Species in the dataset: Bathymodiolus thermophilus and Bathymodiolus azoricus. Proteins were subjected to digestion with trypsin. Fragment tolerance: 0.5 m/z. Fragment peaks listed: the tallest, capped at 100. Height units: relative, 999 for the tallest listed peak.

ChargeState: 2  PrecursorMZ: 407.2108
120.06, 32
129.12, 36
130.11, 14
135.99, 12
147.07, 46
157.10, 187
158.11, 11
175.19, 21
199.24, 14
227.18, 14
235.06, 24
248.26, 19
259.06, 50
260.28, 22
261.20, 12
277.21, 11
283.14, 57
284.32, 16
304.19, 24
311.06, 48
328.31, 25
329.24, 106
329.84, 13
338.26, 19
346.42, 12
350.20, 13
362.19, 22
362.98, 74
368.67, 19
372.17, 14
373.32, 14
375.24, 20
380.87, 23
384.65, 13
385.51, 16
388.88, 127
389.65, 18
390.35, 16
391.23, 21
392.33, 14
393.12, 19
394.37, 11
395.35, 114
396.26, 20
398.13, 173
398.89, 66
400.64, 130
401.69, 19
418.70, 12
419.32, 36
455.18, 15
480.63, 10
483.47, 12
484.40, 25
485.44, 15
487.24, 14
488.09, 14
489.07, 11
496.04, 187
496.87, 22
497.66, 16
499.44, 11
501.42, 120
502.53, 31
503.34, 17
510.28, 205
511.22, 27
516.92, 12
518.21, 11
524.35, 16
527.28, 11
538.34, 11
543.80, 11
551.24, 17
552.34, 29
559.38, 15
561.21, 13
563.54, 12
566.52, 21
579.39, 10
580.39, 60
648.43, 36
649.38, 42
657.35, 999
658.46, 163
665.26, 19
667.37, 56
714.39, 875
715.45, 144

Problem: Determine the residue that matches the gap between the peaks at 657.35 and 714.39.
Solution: The match is glycine (G): gap 57.04, residue mass 57.02.

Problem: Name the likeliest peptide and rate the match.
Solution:
#1 VGFDFTK: 99%

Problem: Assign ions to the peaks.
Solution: 120.06 F immonium, 147.07 y(1), 157.10 b(2), 304.19 b(3), 329.24 y(5)++, 391.23 a(4), 395.35 y(3), 396.26 y(3) M+1, 398.13 prec-H2O++, 419.32 b(4), 510.28 y(4), 511.22 y(4) M+1, 649.38 b(6)-H2O, 657.35 y(5), 658.46 y(5) M+1, 667.37 b(6), 714.39 y(6), 715.45 y(6) M+1